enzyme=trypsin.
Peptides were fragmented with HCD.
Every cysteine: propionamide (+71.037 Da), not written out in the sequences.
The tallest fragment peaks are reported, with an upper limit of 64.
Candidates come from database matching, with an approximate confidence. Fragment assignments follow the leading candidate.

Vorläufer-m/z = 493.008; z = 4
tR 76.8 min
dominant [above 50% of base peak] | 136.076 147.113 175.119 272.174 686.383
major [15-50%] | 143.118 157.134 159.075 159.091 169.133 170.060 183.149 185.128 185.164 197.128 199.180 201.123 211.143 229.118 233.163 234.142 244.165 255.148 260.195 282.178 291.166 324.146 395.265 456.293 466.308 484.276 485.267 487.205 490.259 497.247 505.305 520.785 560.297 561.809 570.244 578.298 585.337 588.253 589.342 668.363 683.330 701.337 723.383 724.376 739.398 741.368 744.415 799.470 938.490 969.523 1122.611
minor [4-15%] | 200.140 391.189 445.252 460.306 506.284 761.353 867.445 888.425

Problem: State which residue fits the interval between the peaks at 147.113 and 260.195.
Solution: The separation is 113.082, consistent with leucine or isoleucine (L/I) at residue mass 113.084.

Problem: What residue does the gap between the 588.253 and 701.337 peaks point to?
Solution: With a residue mass of 113.084, leucine or isoleucine (L/I) matches the gap of 113.084.

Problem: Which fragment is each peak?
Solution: Y immonium (136.076); y1 (147.113); W immonium (159.091); y2 (260.195); b2 (324.146); y8++ (485.267); b3 (487.205); y9++ (520.785); b4-H2O (570.244); y10++ (578.298); b4 (588.253); b5-H2O (683.330); b5 (701.337); y8 (969.523)

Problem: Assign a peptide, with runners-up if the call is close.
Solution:
1. WHYTIIDAPGHRDFIK, 99%